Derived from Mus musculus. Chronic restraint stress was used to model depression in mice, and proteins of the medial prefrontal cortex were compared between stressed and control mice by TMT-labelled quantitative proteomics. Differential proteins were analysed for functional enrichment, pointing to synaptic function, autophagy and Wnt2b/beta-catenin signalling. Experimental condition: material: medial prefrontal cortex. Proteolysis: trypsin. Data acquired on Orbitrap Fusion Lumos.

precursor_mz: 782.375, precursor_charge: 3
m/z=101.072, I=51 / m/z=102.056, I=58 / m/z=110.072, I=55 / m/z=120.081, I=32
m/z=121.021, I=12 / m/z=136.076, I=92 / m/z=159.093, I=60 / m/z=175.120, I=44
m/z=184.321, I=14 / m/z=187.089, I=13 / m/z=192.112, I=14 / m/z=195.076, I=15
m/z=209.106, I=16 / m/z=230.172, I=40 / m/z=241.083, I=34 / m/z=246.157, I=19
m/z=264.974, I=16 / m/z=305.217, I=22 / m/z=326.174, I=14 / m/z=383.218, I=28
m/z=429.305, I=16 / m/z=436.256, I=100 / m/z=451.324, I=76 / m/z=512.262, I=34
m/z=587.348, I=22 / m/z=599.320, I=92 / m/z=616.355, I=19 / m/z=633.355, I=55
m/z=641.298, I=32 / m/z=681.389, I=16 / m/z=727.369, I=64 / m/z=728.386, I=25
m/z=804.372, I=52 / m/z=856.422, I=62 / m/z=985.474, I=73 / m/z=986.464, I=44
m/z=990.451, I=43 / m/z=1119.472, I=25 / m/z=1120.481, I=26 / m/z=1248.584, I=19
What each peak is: [(175.120, "y1 +R"), (246.157, "y2 +A"), (383.218, "y3 +H"), (192.112, "y3++"), (512.262, "y4 +E"), (641.298, "y5 +E"), (804.372, "y6 +Y"), (990.451, "y7 +W"), (1119.472, "y8 +E"), (436.256, "b1 +(+304.21)-M"), (599.320, "b2 +Y"), (727.369, "b3 +Q"), (856.422, "b4 +E"), (985.474, "b5 +E"), (209.106, "internal HA"), (101.072, "Q immonium"), (102.056, "E immonium"), (110.072, "H immonium"), (136.076, "Y immonium"), (159.093, "W immonium"), (305.217, "cleaved tag"), (1120.481, "y8 M+1")]
Suggested sequence: (+304.21)-MYQEEIQEWYEEHAR
Probability correct: 90%
Modified residues: a TMTpro tag on the N-terminus; Molecular formula: C98[13C]7H150N24[15N]2O33S; Calculated mass: 2344.0755 Da; Bonds covered: 13 of 14; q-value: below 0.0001; Protein match: Two pore calcium channel protein 1 (Tpcn1, Q9EQJ0); Position in protein: 773-787; Taxon: Mus musculus; Residues whose order the peaks leave open: I6-Q7